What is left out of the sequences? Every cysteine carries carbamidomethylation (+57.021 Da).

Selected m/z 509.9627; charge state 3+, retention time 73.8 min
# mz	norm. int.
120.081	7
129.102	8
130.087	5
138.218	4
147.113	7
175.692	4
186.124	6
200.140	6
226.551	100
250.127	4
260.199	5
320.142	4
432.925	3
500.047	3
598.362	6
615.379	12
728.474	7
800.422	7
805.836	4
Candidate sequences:
* GKLSVEDALQQVLK	90%
Elemental formula: C67H118N18O22 | Share of listed intensity explained: 31% | Cleavages seen: 5 of 13 | Measured neutral mass: 1526.866 Da | Residues the ladder does not order: G1-K2, L3-A8, Q10-V12
Assignments:
129.102 y(1)-H2O
130.087 y(1)-NH3
147.113 y(1)
186.124 b(2)
260.199 y(2)
598.362 y(5)-NH3
615.379 y(5)
728.474 y(6)
800.422 b(8)

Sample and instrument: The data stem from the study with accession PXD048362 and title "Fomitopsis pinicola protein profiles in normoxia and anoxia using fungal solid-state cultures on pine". The sample material stems from Fomitopsis pinicola. Shotgun proteomics compared the brown-rot fungus Fomitopsis pinicola grown in solid-state culture on pine wood under normoxia (air) and anoxia (nitrogen). The aim was to characterise the molecular changes, including wood-degrading enzymes, induced by each atmosphere. Digestion protease: trypsin. For these measurements the instrument was Orbitrap Exploris 480.